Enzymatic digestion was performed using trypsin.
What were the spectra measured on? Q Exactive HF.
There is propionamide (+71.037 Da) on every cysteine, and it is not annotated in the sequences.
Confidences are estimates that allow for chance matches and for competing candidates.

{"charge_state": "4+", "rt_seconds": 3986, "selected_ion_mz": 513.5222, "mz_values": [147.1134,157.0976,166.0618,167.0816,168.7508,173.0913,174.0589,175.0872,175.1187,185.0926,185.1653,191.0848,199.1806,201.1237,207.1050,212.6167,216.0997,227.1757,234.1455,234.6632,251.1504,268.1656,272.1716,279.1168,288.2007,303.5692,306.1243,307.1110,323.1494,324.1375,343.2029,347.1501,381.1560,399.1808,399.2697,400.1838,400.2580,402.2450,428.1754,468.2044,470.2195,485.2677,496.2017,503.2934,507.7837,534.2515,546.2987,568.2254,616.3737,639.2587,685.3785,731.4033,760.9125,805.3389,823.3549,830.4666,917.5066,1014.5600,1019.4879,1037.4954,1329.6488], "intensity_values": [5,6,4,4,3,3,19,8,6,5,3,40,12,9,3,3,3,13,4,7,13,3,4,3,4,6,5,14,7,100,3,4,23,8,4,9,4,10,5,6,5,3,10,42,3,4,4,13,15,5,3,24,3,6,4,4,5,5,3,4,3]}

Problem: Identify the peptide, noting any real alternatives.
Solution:
  ILATPPEEDAPSVDITNIR | 99%

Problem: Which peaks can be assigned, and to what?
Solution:
y(1) 175.1187
a(2) 199.1806
b(2) 227.1757
y(2) 288.2007
y(3) 402.2450
y(4) 503.2934
y(9)^2 507.7837
int. PPEED 568.2254
y(5) 616.3737
int. PPEEDA 639.2587
y(6) 731.4033
y(7) 830.4666
y(8) 917.5066
y(9) 1014.5600
b(10)-18 1019.4879
b(10) 1037.4954
y(12) 1329.6488

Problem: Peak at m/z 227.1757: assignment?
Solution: m/z 227.1757 is labelled b(2), which refers to the first 2 residues (IL), charge 1+.

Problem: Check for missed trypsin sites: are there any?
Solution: The peptide contains none.

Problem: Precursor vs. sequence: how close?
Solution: Error +0.7 ppm vs. calculated m/z 513.5218.